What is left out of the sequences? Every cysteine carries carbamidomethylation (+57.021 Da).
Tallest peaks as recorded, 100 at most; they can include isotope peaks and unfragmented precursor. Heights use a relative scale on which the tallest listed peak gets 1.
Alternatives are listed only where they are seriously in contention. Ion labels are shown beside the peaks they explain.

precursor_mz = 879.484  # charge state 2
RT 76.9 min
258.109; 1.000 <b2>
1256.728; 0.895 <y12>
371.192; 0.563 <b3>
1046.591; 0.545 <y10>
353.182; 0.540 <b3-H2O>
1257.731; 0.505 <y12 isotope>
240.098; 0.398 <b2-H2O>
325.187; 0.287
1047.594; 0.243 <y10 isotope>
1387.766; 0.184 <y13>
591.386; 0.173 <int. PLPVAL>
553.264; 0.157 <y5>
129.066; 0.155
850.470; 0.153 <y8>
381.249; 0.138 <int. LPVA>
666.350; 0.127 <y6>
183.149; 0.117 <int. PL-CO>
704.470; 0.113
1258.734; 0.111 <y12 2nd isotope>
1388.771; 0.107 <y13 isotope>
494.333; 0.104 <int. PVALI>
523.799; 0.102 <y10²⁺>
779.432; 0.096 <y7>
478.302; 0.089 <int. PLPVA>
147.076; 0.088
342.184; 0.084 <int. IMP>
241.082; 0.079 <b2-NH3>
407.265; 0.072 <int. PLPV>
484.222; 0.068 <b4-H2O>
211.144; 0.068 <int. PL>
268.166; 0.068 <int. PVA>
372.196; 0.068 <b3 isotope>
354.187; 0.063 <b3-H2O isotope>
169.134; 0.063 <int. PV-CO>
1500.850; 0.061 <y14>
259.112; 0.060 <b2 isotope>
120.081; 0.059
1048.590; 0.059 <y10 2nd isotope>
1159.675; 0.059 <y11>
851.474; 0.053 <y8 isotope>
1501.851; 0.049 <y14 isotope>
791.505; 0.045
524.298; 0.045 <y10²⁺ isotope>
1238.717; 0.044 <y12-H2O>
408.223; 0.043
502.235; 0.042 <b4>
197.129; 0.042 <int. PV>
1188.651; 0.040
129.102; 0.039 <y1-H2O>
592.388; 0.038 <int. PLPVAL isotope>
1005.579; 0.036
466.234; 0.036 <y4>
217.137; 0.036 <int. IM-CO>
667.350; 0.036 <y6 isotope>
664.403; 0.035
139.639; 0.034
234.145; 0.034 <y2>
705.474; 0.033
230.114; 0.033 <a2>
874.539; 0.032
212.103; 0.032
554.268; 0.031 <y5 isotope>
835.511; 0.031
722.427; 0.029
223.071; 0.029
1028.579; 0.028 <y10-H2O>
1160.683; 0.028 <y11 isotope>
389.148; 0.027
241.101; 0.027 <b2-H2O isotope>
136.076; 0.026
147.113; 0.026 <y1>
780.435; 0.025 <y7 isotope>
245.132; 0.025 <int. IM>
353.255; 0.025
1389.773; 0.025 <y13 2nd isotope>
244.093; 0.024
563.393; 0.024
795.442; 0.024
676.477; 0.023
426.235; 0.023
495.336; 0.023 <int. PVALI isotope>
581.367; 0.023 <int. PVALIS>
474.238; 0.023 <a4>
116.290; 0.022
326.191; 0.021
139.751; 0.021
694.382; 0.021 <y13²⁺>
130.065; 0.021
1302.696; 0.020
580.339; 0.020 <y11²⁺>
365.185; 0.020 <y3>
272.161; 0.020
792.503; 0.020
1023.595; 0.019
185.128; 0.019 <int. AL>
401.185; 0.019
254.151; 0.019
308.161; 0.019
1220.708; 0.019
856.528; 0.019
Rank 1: EQIMPLPVALISTMSK
Certainty: 99%
PTMs: none | Theoretical neutral mass: 1756.9467 Da | Matched intensity: 84% | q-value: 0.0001 | Neutral mass: 1756.953 Da

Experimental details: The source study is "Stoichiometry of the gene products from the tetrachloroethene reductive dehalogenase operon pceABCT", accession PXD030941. Biological source: Dehalobacter restrictus. Protease: trypsin. Fragment spectra were generated by HCD and measured on Orbitrap Exploris 480.